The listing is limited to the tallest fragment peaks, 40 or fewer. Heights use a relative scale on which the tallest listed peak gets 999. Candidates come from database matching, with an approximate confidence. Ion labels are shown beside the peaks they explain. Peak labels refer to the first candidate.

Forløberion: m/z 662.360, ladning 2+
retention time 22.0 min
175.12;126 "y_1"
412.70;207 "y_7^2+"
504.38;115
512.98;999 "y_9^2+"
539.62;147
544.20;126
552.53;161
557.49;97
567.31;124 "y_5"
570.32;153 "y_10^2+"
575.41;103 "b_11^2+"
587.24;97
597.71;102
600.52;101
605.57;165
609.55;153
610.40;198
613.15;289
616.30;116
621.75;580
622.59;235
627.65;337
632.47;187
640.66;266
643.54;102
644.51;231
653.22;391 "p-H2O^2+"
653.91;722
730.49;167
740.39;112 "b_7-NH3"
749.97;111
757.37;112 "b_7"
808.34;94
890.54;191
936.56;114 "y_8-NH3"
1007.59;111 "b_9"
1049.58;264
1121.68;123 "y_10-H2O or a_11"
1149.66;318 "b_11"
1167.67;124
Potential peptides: {"IADAETRLHAAR": 0.99}
PTMs: none
Molecular formula: C55H94N20O18
Calculated mass: 1322.7055 Da
Matched intensity: 35%
Observed mass: 1322.705 Da

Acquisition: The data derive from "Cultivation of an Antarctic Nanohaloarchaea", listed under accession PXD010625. The sample: run type: fraction series; organism: Candidatus Nanohaloarchaeum antarcticus with Halorubrum lacusprofundi (enrichment co-culture); material: cells (whole cell protein extract); extract: SDS-PAGE gel slice, in-gel trypsin digest; fraction: gel slice below 52 kDa. Proteins were cut into peptides with trypsin. Acquired on Orbitrap Fusion Lumos. The fragment scans are low resolution (about ±0.5 m/z).